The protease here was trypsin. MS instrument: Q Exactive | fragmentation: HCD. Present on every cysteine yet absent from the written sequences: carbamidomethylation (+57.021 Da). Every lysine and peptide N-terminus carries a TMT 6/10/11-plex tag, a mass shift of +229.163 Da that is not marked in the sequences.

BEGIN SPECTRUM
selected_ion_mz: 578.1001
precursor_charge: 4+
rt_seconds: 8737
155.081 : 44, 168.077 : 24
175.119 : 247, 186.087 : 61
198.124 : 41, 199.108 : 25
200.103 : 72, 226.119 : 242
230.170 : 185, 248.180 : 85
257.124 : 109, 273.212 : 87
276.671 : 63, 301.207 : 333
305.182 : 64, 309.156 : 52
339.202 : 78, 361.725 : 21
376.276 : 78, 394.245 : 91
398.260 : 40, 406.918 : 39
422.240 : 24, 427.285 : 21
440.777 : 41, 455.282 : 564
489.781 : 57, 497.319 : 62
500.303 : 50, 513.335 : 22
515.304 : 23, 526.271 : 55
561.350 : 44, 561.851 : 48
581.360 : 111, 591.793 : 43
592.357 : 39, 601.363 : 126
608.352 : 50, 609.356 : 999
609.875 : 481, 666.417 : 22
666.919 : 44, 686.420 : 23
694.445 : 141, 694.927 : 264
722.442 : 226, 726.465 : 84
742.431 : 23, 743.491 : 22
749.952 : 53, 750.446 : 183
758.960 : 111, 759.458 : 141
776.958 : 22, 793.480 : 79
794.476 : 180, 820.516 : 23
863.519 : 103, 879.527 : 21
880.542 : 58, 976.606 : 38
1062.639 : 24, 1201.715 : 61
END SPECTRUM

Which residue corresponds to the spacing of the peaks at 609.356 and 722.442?
Gap 113.086: leucine or isoleucine (L/I), residue mass 113.084.

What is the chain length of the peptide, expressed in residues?
20 amino acid residues.

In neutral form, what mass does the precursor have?
It comes to 2308.371 Da, via (m/z − 1.00728) × 4.

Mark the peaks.
y1 +R 175.119
y6 743.491
y7 +H 880.542
y7^2 440.777
y8^2 +L 497.319
y9^2 +Q 561.350
y10^2 +P 609.875
y10^3 406.918
y11^2 +L 666.417
y12^2 +G 694.927
y13^2 +Q 758.960
y14^2 +A 794.476
y16^2 +GL 879.527
b1 +A 301.207
b2 +P 398.260
b3 +G 455.282
b5 +PG 609.356
b6 +L 722.442
b7 +A 793.480
y6-NH3 726.465
y7-NH3 863.519
y8-NH3 976.606
y10-NH3 1201.715
y10-NH3^2 601.363
y12-NH3^2 686.420
y13-H2O^2 749.952
y13-NH3^2 750.446
a1 273.212
a3 427.285
a5 581.360
a6 694.445
internal PG 155.081
internal QG 186.087
internal PQ-CO 198.124
internal AQ 200.103
internal PQ 226.119
internal AQG 257.124
internal PGPG 309.156
internal LPQ 339.202
internal PGPGL 422.240
cleaved tag 230.170
y9^2 iso1 561.851
y13^2 iso1 759.458

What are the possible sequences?
1. APGPGLAQGLPQLHSLVLRR - 99%

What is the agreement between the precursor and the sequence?
The theoretical m/z is 578.0996, which gives an error of +0.8 ppm.

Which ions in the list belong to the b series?
b1, b2, b3, b5, b6 and b7.

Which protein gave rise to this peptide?
Leucine-rich repeat-containing protein 47 (LRRC47, Q8N1G4), residues 65 to 84.